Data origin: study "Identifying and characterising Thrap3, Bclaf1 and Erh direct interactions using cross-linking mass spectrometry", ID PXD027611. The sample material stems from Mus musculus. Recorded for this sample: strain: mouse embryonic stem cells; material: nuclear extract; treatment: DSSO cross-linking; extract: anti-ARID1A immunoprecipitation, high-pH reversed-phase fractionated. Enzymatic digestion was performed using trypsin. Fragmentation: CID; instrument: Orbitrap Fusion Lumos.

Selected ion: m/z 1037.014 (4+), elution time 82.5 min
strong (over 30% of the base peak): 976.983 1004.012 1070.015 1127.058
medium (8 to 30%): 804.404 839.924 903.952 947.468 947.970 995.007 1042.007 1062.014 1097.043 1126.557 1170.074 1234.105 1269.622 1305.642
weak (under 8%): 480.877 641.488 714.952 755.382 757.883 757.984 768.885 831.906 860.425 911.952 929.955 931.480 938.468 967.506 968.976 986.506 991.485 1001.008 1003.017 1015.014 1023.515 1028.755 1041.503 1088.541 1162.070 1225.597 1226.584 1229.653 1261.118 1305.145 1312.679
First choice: FNQAIAHPGEMVGALAAQSLGEPATQM(ox)TLNTFHYAGVSAK
Confidence in the match: 60%
Measured neutral mass: 4144.027 Da
Identified fragments: 768.89 = b15^2; 804.40 = b16^2; 839.92 = b17^2; 903.95 = b18^2; 938.47 = b19-H2O^2; 947.47 = b19^2; 947.97 = b19^2 isotope; 976.98 = y18^2; 995.01 = b20-H2O^2; 1004.01 = b20^2; 1023.52 = b21-H2O^2; 1041.50 = y19^2; 1042.01 = y19^2 isotope; 1070.02 = y20^2; 1097.04 = b22^2; 1126.56 = y21^2; 1127.06 = y21^2 isotope; 1170.07 = y22^2; 1225.60 = y23-NH3^2; 1234.11 = y23^2; 1261.12 = y24-NH3^2; 1269.62 = y24^2; 1305.15 = y25^2; 1305.64 = y25^2 isotope